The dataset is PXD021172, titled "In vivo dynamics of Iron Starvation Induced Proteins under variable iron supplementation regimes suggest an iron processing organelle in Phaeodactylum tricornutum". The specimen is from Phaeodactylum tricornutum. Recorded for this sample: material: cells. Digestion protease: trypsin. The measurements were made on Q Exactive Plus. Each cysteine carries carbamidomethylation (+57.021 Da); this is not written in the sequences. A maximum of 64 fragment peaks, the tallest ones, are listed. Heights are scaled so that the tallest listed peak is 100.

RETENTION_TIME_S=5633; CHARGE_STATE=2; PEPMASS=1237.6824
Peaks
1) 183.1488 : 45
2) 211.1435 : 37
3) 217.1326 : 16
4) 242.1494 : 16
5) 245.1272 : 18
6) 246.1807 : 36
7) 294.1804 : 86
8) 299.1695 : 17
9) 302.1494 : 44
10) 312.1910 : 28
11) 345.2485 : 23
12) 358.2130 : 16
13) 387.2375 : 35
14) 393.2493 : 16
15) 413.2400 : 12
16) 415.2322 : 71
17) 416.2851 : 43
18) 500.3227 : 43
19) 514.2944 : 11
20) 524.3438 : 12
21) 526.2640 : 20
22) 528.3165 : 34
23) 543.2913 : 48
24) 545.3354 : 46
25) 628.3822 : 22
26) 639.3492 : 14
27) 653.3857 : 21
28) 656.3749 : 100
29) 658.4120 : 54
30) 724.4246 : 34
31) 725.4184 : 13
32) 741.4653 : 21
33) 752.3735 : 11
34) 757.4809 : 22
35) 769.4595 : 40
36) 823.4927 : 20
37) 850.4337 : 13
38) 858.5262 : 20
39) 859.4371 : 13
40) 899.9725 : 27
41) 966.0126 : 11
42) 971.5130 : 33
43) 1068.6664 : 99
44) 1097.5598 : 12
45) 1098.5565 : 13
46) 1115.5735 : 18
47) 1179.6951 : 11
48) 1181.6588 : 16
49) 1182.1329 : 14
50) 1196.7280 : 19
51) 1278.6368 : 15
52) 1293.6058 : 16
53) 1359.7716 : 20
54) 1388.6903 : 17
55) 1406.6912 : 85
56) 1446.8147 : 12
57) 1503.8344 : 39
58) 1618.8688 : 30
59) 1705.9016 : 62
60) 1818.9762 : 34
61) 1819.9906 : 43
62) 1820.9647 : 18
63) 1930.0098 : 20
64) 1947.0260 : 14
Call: LPFGLQLSDGSYQPLTVLEAVVK (0.95)
Modified residues: none
Elemental formula: C115H184N26O34
Matched intensity: 87%
Protein match: Uncharacterized protein (PTTT1_LOCUS44190, A0A8J9XB89)
Residues: 2-24
Observed mass: 2473.350 Da
Ion assignments: 183.1488 a2; 211.1435 b2; 217.1326 PF-CO internal; 242.1494 LQ internal; 245.1272 PF internal; 246.1807 y2; 294.1804 PLT-H2O internal; 299.1695 GLQ internal; 302.1494 PFG internal; 312.1910 PLT internal; 345.2485 y3; 358.2130 b3; 387.2375 a4; 413.2400 VLEA internal; 415.2322 b4; 416.2851 y4; 500.3227 a5; 524.3438 PLTVL internal; 528.3165 b5; 543.2913 PFGLQ internal; 545.3354 y5; 628.3822 a6; 639.3492 b6-NH3; 653.3857 PLTVLE internal; 656.3749 b6; 658.4120 y6; 741.4653 a7; 757.4809 y7; 769.4595 b7; 858.5262 y8; 971.5130 b9; 1068.6664 y10; 1097.5598 b11-H2O; 1098.5565 b11-NH3; 1115.5735 b11; 1179.6951 y11-NH3; 1196.7280 y11; 1278.6368 b12; 1359.7716 y12; 1388.6903 b13-H2O; 1406.6912 b13; 1446.8147 y13; 1503.8344 y14; 1618.8688 y15; 1705.9016 y16; 1818.9762 y17; 1819.9906 y17 13C; 1930.0098 b18; 1947.0260 y18